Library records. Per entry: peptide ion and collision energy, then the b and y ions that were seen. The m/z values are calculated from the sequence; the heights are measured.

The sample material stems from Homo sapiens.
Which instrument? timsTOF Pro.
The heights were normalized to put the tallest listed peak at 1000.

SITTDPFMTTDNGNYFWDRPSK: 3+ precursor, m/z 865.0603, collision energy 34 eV
302.171[335] (b3)
518.246[902] (b5)
615.298[607] (b6)
788.405[52] (y6)
800.363[642] (y13(2+))
850.887[1000] (y14(2+))
916.407[729] (y15(2+))
935.473[376] (y7)
1038.468[613] (y17(2+))
1095.503[150] (b10)
1095.981[711] (y18(2+))
1146.505[462] (y19(2+))
1197.029[988] (y20(2+))
1269.601[283] (y10)

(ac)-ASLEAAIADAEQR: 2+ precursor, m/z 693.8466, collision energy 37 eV
443.214[554] (b4)
514.251[259] (b5)
585.288[253] (b6)
618.284[1000] (y5)
689.321[392] (y6)
698.372[398] (b7)
802.405[765] (y7)
873.442[759] (y8)
944.480[428] (y9)
1073.522[380] (y10)

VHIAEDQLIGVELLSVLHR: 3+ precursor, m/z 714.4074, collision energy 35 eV
425.262[624] (y3)
611.362[955] (y5)
724.446[451] (y6)
793.384[707] (b7)
837.531[391] (y7)
906.468[744] (b8)
966.573[1000] (y8)
1065.641[617] (y9)
1122.663[534] (y10)
1235.747[271] (y11)
1304.684[173] (b12)

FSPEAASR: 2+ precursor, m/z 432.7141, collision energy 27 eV
333.188[570] (y3)
404.225[599] (y4)
532.240[493] (b5)
533.268[1000] (y5)
630.321[859] (y6)
690.309[528] (b7)